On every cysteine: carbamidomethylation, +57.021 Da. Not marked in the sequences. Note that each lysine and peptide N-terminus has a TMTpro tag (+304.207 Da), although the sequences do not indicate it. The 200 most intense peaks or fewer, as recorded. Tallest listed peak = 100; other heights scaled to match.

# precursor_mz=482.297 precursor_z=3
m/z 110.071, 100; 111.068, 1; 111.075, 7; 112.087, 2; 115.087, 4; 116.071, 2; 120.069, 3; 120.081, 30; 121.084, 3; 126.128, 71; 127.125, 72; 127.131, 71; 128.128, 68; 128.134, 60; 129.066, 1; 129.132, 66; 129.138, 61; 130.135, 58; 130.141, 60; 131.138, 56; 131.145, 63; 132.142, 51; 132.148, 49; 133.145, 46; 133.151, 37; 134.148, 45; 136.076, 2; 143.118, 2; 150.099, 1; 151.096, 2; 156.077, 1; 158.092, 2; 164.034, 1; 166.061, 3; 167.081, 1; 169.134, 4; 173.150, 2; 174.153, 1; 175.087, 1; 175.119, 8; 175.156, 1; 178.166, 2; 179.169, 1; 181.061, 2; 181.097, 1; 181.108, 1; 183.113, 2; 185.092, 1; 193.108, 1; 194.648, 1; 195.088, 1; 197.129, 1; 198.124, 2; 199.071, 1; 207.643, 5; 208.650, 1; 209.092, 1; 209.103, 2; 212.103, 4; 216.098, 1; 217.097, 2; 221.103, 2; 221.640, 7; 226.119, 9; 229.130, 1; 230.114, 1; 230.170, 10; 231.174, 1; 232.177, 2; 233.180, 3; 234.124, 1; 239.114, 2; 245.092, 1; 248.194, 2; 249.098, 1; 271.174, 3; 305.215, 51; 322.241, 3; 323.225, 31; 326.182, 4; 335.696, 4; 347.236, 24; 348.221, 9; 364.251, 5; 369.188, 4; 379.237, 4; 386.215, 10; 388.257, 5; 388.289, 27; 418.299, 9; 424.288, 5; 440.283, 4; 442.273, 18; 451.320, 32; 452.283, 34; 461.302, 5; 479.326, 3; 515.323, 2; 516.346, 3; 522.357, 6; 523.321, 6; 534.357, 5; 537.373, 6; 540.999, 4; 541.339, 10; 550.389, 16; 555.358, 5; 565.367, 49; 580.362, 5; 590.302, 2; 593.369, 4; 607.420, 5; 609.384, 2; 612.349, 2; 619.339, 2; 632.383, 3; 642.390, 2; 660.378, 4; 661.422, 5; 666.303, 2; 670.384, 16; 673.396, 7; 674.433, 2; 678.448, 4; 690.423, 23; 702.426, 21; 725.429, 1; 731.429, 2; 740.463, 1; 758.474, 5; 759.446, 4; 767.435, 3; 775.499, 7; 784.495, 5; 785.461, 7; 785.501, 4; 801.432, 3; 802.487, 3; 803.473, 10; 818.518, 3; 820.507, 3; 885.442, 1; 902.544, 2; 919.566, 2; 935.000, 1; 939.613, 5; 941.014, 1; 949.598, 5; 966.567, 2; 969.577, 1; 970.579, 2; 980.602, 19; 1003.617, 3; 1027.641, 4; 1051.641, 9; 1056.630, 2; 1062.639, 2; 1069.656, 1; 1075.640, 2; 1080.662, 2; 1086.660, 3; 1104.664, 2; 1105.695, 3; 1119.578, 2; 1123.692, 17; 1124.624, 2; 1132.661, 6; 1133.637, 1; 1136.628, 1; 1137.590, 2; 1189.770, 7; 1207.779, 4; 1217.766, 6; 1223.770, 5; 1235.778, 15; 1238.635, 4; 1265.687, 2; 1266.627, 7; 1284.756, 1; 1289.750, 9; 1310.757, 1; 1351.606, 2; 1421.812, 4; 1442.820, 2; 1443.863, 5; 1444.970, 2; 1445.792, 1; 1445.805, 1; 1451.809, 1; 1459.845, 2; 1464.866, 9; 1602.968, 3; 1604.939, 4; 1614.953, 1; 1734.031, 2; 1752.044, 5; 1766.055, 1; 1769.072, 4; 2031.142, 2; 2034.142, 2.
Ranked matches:
1. HVEPQVK - 99%
Elemental formula: C53[13C]14H111N13[15N]4O17; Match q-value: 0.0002
Matched peaks:
Imm-H: 110.071
reporter ion: 127.125
reporter ion: 126.128
reporter ion: 127.131
reporter ion: 128.128
reporter ion: 129.132
reporter ion: 131.145
reporter ion: 129.138
reporter ion: 130.141
reporter ion: 128.134
reporter ion: 130.135
reporter ion: 131.138
reporter ion: 132.142
tag ion: 305.215
reporter ion: 132.148
reporter ion: 133.145
reporter ion: 134.148
reporter ion: 133.151
y1: 451.320
b1: 442.273
y2: 550.389
b3: 670.384
b2: 541.339
y4: 775.499
b1^2: 221.640
Imm-H M+1: 111.075
y4-17: 758.474
y4^2: 388.257
y3-17: 661.422
b3^2: 335.696
y3: 678.448
b2^2: 271.174
b4: 767.435
y6: 1003.617
a3: 642.390

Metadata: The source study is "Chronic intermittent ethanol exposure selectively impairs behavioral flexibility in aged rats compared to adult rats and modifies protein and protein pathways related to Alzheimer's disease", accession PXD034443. This sample is of Rattus norvegicus origin. The proteins underwent trypsin digestion. The measurements were made on Q Exactive HF.